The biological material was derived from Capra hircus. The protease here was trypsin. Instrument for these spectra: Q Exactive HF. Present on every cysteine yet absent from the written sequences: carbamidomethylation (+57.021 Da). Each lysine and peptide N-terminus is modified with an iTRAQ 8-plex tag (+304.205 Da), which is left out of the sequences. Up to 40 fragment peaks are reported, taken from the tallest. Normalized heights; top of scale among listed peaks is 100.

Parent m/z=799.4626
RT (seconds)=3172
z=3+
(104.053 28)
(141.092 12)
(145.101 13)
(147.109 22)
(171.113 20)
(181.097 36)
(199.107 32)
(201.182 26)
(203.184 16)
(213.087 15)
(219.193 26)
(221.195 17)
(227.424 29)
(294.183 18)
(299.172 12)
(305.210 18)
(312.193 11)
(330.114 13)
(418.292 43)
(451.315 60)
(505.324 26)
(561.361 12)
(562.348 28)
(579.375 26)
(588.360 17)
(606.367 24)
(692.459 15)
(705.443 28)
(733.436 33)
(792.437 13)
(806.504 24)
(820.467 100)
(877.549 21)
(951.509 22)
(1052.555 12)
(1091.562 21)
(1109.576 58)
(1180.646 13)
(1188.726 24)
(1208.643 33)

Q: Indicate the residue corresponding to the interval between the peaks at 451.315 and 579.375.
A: The step is 128.060; glutamine (Q) has residue mass 128.059 and matches it.

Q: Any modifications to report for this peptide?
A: No reportable modification.

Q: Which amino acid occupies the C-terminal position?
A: That is lysine (K).

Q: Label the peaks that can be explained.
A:
451.315: y1
579.375: y2
692.459: y3
806.504: y4
877.549: y5
1188.726: y8
418.292: b1
505.324: b2
606.367: b3
705.443: b4
820.467: b5
951.509: b6
1052.555: b7
1109.576: b8
1208.643: b9
561.361: y2-H2O
562.348: y2-NH3
588.360: b3-H2O
1091.562: b8-H2O
1180.646: a9
171.113: internal PT-CO
181.097: internal PT-H2O
199.107: internal PT
299.172: internal LAN
312.193: internal PTL
104.053: imm M
305.210: tag ion

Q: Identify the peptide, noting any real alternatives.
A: LSTVDMTGVPTLANLQK (prob. 0.99)